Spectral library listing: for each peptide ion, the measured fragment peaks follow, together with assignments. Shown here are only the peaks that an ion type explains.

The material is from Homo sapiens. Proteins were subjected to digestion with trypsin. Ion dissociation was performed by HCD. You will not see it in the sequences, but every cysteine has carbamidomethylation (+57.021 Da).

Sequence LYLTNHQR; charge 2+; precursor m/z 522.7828
136.076 46 imm(Y)
249.160 78 a2
277.155 46 b2
384.710 30 y6^2+
440.238 10 y3
466.239 12 y7^2+
554.279 14 y4
655.326 70 y5
751.385 8 y6-NH3
768.412 100 y6
931.480 26 y7
Confidence in the match: very high

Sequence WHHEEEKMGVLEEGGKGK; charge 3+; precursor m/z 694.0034
159.092 11 imm(W)
186.124 5 y2-H2O
204.134 11 y2
267.109 8 internal HE
296.151 7 a2
324.146 85 b2
443.194 4 b3-H2O
446.273 13 y5
461.205 13 b3
488.718 6 b7^2+
525.195 6 internal HEEE
545.231 4 b8-H2O^2+
552.791 4 y11^2+
554.238 8 b8^2+
557.305 4 y6-H2O
575.315 17 y6
582.749 4 b9^2+
586.289 8 y16^3+
590.247 4 b4
616.837 5 y12^2+
631.976 20 y17^3+
632.279 5 b10^2+
632.784 6 b10^2+ isotope
681.362 3 y13^2+
686.345 6 y7-H2O
687.999 10 precursor-H2O^3+
688.330 27 precursor-NH3^3+
704.357 26 y7
719.289 7 b5
753.346 3 b12^2+
799.432 4 y8-H2O
801.398 4 y15-H2O^2+
810.403 15 y15^2+
817.442 39 y8
848.334 13 b6
869.926 12 y16-H2O^2+
878.931 100 y16^2+
916.513 6 y9
938.940 4 b16^2+
947.462 5 y17^2+
973.533 32 y10
976.432 8 b7
1104.574 16 y11
1490.754 4 y14
Confidence in the match: very high

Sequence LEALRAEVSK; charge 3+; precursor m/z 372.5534
84.045 4 imm(E-H2O)
84.081 23 imm(K-NH3)
86.097 100 imm(L/I)
101.108 3 imm(K)
102.055 8 imm(E)
129.102 24 y1-H2O
130.087 15 y1-NH3
147.113 22 y1
173.093 3 internal EA-CO
201.087 2 internal EA
215.139 22 a2
216.135 7 y2-H2O
234.145 15 y2
243.134 7 b2
333.215 3 y3
437.262 21 y8^2+
492.778 5 y9-H2O^2+
501.783 17 y9^2+
533.291 2 y5
672.367 2 y6-NH3
Confidence in the match: very high

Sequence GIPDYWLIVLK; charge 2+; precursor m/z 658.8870
129.103 6 y1-H2O
130.087 5 y1-NH3
143.118 31 a2
147.113 11 y1
159.093 1 imm(W)
171.114 5 b2
185.093 16 internal PD-CO
213.088 39 internal PD
213.161 1 internal IV
242.187 2 y2-H2O
260.198 13 y2
300.171 1 internal WL
359.265 14 y3
376.152 18 internal PDY
463.237 2 internal YWL
465.182 2 internal DYW
472.351 14 y4
512.326 2 internal WLIV
562.234 11 internal PDYW
564.832 5 y9-H2O^2+
573.833 100 y9^2+
578.265 3 internal DYWL
585.436 12 y5
771.516 20 y6
934.582 32 y7
1049.603 25 y8
1146.659 22 y9
Confidence in the match: very high